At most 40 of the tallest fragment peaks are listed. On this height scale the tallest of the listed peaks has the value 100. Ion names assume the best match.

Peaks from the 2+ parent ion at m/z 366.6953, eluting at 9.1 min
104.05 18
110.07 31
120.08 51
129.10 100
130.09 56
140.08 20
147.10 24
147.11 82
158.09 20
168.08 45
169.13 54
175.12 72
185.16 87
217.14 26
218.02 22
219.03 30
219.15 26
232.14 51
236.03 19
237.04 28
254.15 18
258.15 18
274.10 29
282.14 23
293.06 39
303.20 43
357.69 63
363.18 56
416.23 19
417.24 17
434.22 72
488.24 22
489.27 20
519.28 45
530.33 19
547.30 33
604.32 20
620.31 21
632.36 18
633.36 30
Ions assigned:
ion	m/z
y1 +R	175.12
y2 +G	232.14
y3 +M	363.18
y4 +A	434.22
y5 +L	547.30
y6 +G	604.32
b2-H2O	168.08
b3-NH3	282.14
a2	158.09
precursor-H2O 2+	357.69
imm. M	104.05
Call: QGLAMGR
Certainty: near certain, 99%
Modified residues: none
Molecular formula: C29H53N11O9S
Calculated monoisotopic mass: 731.3748 Da
Organism: Chlamydomonas reinhardtii

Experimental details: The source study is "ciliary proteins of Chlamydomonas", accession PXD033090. Sample organism: Chlamydomonas reinhardtii. Sample details: strain: 21gr (CC-1690, mt+); genotype: wild type; material: cilia. Enzymatic digestion was performed using trypsin. Mass spectrometer Q Exactive HF, fragmentation HCD.